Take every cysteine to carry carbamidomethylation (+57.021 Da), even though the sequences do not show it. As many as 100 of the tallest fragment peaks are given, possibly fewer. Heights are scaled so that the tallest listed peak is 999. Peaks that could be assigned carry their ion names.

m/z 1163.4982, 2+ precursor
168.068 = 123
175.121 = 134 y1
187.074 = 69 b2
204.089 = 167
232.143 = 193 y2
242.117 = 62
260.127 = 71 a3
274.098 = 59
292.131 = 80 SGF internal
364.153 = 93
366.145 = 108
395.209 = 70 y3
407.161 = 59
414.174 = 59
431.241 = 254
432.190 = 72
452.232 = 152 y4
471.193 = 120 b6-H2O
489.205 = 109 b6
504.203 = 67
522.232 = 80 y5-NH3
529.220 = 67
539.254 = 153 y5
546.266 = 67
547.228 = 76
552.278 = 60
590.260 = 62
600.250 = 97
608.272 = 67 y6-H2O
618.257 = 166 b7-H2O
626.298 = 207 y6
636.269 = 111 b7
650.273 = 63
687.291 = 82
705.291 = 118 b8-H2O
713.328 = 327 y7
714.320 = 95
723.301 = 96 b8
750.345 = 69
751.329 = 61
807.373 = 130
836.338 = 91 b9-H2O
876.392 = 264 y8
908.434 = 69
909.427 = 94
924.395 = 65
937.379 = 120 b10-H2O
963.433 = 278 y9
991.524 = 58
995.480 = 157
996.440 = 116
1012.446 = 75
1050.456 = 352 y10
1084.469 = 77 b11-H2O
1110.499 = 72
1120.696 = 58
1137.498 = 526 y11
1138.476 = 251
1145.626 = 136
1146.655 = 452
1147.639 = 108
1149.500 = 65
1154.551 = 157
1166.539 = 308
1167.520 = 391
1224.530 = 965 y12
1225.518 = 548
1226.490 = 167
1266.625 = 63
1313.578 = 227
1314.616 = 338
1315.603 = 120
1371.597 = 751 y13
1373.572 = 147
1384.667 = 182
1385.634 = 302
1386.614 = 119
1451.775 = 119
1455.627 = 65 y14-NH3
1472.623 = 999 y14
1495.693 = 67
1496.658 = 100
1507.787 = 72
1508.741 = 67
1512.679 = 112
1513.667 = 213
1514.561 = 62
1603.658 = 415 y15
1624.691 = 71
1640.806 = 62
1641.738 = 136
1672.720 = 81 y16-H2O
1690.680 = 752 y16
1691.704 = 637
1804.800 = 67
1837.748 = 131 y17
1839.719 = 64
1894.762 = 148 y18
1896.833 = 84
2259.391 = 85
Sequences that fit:
1) DATGSGFSMTFSSSSYSSSGYGR - 0.99
PTMs: none; Molecular formula: C97H140N26O39S; Theoretical neutral mass: 2324.9492 Da; Precursor error: +14.0 ppm; Share of listed intensity explained: 48%; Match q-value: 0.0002; From protein: Plectin (PLEC, Q15149); Protein positions: 4644-4666; Species: Homo sapiens; Residues whose order the peaks leave open: D1-A2, T3-S5

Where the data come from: Source species: Homo sapiens. Sample details: strain: HK-2; material: cells. Proteolysis was carried out with trypsin. Which instrument and fragmentation? Q Exactive and HCD.